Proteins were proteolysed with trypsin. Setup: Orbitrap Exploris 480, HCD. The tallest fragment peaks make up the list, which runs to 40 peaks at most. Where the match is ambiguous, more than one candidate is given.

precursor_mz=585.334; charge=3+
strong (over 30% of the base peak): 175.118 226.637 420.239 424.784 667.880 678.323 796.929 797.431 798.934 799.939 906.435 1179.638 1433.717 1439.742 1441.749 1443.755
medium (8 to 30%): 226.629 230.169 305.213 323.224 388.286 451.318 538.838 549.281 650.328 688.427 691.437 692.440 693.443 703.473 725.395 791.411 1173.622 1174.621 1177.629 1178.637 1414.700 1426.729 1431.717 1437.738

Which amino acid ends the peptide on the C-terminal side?
It is arginine (R).

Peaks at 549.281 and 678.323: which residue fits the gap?
The peaks are 129.042 apart, matching glutamate (E) with residue mass 129.043.

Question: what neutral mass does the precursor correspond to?
The m/z less the proton mass (1.00728), all multiplied by 3, is 1752.980 Da.

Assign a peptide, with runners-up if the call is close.
1. [TMTpro]-DEEIDQLK[TMTpro]R: high, 99%

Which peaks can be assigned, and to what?
175.12 = y_1 +R, 424.78 = y_4++ +QLK[TMTpro], 538.84 = y_6++ +ID, 667.88 = y_8++ +EE, 420.24 = b_1 +[TMTpro]-D, 549.28 = b_2 +E, 678.32 = b_3 +E, 791.41 = b_4 +I, 906.44 = b_5 +D, 703.47 = y_3-NH3, 650.33 = a_3, 305.21 = whole tag

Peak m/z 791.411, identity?
m/z 791.411 is assigned as b_4, that is, the first 4 residues (DEEI), charge 1+.

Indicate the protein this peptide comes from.
Myosin-2 (Myh2, G3UW82), residues 1587 to 1595; the same sequence is also encoded elsewhere (other genes: 3).

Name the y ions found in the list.
y1, y4, y6 and y8.

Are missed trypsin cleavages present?
Number missed: 1, directly after K8.